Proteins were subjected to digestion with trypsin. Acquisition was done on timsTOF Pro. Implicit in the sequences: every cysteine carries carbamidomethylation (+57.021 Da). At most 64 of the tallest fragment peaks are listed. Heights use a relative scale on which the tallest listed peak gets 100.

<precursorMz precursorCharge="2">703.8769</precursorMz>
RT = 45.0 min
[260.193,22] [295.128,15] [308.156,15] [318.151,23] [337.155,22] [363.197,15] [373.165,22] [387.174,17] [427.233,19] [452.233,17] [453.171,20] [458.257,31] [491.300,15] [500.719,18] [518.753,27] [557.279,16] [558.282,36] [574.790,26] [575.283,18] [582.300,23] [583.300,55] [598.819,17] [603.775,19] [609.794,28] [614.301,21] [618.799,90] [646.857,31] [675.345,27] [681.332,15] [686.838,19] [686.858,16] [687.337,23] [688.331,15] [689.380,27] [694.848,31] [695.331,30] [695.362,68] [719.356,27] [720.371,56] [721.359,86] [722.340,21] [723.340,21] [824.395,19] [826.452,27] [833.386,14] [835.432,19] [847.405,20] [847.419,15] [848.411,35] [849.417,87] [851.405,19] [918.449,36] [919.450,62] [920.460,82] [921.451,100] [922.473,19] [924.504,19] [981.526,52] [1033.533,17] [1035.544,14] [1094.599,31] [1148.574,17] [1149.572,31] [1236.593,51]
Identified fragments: 260.193: y(2)+ | 924.504: y(8)+ | 981.526: y(9)+ | 1094.599: y(10)+ | 646.857: y(12)++ | 848.411: b(8)+ | 919.450: b(9)+ | 695.362: prec-NH3++
Match: NPTLGVHEADLLK
Certainty: firm
Close rivals: -
PTMs: none | Chemical formula: C62H103N17O20 | Mass error: -12.3 ppm | Intensity explained: 16% | Bond coverage: 7 of 12 | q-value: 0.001 | Precursor neutral mass: 1405.739 Da | Cleavage: one end was not made by the enzyme | Order not fixed by the main ion series: P2-T3, V6-E8, D10-L11, L12-K13